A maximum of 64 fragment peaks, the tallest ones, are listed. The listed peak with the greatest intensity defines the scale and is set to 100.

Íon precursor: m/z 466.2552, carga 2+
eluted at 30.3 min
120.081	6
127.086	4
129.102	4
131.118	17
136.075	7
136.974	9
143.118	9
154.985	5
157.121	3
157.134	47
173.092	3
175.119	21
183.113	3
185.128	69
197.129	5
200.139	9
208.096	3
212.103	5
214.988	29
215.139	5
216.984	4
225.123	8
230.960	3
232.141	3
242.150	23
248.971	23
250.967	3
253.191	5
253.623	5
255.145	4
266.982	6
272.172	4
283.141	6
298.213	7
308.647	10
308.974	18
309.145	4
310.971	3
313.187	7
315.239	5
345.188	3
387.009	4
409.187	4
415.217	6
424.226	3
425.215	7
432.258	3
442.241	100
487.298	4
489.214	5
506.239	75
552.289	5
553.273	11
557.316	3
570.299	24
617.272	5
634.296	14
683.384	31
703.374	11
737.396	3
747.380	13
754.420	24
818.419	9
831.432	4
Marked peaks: 175.119 -> y1, 409.187 -> y3, 506.239 -> y4, 253.623 -> y4++, 634.296 -> y5, 747.380 -> y6, 818.419 -> y7, 185.128 -> b2, 298.213 -> b3, 345.188 -> y3-CH4SO, 442.241 -> y4-CH4SO, 489.214 -> y4-NH3, 570.299 -> y5-CH4SO, 617.272 -> y5-NH3, 308.647 -> y5-H2O++, 683.384 -> y6-CH4SO, 754.420 -> y7-CH4SO, 157.134 -> a2, 313.187 -> internal-ALQ
Leading candidate: IALQPSM(ox)R (confident, 99%)
Mods: oxidation on M7
Mass error: +0.2 ppm
Bonds covered: 6 of 7
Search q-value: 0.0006
Source protein: Outer dynein arm heavy chain beta (PTSG_09910, F2UNH5)
Location: 2369-2376
Protein's organism: Salpingoeca rosetta

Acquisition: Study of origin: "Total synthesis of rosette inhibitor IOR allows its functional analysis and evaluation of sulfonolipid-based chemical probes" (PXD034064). The peptides result from digestion with trypsin.